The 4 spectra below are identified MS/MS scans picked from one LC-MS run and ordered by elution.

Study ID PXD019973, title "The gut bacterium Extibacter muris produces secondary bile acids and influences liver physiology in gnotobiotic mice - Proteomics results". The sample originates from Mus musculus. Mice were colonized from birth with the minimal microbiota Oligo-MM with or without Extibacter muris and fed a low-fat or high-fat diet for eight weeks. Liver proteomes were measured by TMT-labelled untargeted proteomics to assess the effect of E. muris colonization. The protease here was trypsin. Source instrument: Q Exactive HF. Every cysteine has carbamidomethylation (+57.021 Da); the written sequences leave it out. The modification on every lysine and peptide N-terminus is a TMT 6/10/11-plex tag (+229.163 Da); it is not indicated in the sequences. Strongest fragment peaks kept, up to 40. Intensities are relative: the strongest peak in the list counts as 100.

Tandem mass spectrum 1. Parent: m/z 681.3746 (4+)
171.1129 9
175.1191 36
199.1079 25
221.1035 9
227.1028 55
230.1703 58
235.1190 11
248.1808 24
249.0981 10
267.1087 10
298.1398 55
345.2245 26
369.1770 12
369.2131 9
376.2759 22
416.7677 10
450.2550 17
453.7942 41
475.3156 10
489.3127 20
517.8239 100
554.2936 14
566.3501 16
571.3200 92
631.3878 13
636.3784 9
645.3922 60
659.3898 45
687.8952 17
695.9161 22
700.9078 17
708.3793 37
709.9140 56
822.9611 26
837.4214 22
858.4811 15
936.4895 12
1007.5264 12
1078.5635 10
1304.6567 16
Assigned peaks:
internal AV 171.1129
y1 175.1191
internal TP 199.1079
internal PE 227.1028
tag ion 230.1703
internal HP 235.1190
internal EH-18 249.0981
internal EH 267.1087
internal PEA 298.1398
y3 345.2245
internal PEAA 369.1770
b2 450.2550
b4^2 453.7942
b5^2 489.3127
b6^2 517.8239
y5-17 554.2936
b7^2 566.3501
y5 571.3200
b8^2 659.3898
b9-18^2 700.9078
y6 708.3793
b9^2 709.9140
b11^2 822.9611
y7 837.4214
b12^2 858.4811
y8 936.4895
y9 1007.5264
y10 1078.5635
y12 1304.6567
Peptide candidates:
* GYVKAGPWTPEAAVEHPEAVR - 99%
Calculated monoisotopic mass: 2721.4644 Da
Precursor error: +1.8 ppm
Neutral mass: 2721.469 Da
Residues the ladder does not order: G1-Y2, V3-K4, P10-E11, P17-E18, A19-V20

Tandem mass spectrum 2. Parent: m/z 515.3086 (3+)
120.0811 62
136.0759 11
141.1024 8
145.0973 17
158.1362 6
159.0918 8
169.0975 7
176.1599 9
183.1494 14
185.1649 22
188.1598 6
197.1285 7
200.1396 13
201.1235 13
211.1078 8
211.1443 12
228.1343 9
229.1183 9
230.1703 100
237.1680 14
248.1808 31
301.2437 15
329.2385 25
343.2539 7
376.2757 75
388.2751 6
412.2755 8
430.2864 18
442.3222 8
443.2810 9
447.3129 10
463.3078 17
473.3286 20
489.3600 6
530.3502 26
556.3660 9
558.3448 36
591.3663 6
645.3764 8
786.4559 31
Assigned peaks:
tag ion 230.1703
y2^2 237.1680
a1 301.2437
b1 329.2385
y1 376.2757
b2-18 412.2755
b2 430.2864
y2 473.3286
y3 530.3502
b3 558.3448
y4 645.3764
b5 786.4559
Peptide candidates:
* VTQLDLDGPK - 99%
Calculated monoisotopic mass: 1542.9023 Da
Precursor error: +1.1 ppm
Neutral mass: 1542.904 Da
Residues the ladder does not order: L4-D5

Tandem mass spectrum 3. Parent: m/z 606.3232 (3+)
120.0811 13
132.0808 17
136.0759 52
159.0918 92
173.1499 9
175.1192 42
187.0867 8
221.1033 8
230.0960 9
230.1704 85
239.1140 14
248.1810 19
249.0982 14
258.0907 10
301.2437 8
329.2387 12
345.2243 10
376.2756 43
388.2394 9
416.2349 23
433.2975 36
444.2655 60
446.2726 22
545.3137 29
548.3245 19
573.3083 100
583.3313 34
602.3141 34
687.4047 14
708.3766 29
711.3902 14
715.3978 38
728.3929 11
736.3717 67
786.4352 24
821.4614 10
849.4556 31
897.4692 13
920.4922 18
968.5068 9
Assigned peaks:
immonium Y 136.0759
immonium W 159.0918
y1 175.1192
internal HT-18 221.1033
tag ion 230.1704
internal HT 239.1140
a1 301.2437
b1 329.2387
y3 345.2243
b2 444.2655
y4 446.2726
a3 545.3137
b3 573.3083
y5 583.3313
a4 708.3766
y6 711.3902
b4 736.3717
a5 821.4614
b5 849.4556
y7 897.4692
b6 920.4922
y8 968.5068
Peptide candidates:
* VDEYLAWQHTGLR - 99%
Calculated monoisotopic mass: 1815.9471 Da
Precursor error: +0.4 ppm
Neutral mass: 1815.948 Da
Residues the ladder does not order: G11-L12

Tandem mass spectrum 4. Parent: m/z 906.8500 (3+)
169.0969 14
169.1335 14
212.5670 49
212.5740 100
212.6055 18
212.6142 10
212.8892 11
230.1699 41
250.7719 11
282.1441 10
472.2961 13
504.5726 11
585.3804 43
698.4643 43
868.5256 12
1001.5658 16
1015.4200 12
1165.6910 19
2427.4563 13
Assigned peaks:
tag ion 230.1699
internal PSP 282.1441
b2 472.2961
b3 585.3804
b4 698.4643
y8 868.5256
b7 1001.5658
y11 1165.6910
Peptide candidates:
* ELILSSEPSPAVTPVTPTTLIAPR - 90%
Calculated monoisotopic mass: 2717.5418 Da
Precursor error: -5.0 ppm
Neutral mass: 2717.528 Da
Residues the ladder does not order: E1-L2, S5-E7, P8-T13, P14-T16, P17-R24